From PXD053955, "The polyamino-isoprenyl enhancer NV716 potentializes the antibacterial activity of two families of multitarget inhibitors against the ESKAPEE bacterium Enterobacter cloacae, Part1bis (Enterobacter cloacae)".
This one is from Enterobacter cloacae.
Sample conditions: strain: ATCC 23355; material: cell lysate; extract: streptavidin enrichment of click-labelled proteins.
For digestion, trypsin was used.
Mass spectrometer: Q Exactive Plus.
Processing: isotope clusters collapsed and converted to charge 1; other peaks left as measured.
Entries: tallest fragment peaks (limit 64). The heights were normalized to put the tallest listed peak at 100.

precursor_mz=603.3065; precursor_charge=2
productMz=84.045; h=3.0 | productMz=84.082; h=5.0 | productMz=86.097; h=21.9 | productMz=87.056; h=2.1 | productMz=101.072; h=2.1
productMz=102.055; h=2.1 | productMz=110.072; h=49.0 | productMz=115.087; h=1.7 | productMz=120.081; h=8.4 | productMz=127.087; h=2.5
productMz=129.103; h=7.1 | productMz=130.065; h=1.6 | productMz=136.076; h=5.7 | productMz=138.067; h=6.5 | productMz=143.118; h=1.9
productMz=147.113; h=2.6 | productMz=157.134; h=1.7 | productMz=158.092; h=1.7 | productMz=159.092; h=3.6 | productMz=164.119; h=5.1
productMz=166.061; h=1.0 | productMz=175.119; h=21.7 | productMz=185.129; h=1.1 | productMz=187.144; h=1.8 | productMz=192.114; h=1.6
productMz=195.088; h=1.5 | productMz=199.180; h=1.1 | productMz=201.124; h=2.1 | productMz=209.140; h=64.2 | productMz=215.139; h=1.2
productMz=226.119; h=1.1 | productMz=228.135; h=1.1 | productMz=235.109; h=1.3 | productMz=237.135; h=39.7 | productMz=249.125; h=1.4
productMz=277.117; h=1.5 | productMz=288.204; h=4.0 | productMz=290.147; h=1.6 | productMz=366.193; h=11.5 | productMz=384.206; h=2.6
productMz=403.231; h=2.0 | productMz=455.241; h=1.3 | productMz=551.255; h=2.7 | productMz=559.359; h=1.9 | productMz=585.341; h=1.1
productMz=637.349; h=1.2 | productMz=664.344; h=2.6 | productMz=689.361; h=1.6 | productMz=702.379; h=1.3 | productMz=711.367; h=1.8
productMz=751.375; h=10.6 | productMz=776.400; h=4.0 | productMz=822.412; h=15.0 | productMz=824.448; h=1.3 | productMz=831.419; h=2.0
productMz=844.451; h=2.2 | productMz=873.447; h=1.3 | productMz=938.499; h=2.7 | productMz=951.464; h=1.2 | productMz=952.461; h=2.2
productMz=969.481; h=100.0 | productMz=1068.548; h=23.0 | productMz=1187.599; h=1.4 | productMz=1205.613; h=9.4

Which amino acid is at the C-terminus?
It is arginine (R).

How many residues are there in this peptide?
10 residues.

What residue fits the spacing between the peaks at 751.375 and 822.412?
Delta = 71.037; match: alanine (A) (residue mass 71.037).

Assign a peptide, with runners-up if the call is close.
HVFASLFNDR
Est. probability: 99%

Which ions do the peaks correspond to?
86.097: imm(L/I)
87.056: imm(N)
110.072: imm(H)
120.081: imm(F)
158.092: y1-NH3
175.119: y1
201.124: int SL
209.140: a2
237.135: b2
290.147: y2
366.193: b3-H2O
384.206: b3
455.241: b4
551.255: y4
637.349: b6-H2O
664.344: y5
751.375: y6
822.412: y7
951.464: y8-H2O
952.461: y8-NH3
969.481: y8
1068.548: y9
1205.613: precursor